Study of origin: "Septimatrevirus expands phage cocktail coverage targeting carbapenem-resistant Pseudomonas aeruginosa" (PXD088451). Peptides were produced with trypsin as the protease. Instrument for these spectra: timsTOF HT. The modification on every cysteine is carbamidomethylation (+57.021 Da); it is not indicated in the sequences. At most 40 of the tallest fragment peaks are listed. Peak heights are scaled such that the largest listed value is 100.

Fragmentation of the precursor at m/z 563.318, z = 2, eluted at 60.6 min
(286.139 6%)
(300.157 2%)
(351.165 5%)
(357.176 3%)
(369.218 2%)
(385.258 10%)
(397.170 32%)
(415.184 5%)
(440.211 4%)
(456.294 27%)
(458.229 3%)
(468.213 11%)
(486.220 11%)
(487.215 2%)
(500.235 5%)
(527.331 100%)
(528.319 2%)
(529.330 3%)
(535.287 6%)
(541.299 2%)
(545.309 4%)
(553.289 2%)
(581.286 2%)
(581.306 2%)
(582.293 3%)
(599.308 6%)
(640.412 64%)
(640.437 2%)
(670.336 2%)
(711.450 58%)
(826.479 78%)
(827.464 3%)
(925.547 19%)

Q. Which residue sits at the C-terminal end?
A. R (arginine).

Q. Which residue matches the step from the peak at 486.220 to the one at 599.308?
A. With a residue mass of 113.084, leucine or isoleucine (L/I) matches the gap of 113.088.

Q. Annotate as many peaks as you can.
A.
AVD internal 286.139
b_3 300.157
AVDA internal 357.176
y_3 385.258
b_4-H2O 397.170
b_4 415.184
y_4 456.294
a_5 458.229
b_5-H2O 468.213
b_5 486.220
y_5 527.331
b_6-H2O 581.286
b_6 599.308
y_6 640.412
b_7 670.336
y_7 711.450
y_8 826.479
y_9 925.547

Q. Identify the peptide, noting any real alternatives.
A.
  EAVDAIAALPR: high, 99%

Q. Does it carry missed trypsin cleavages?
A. No missed sites.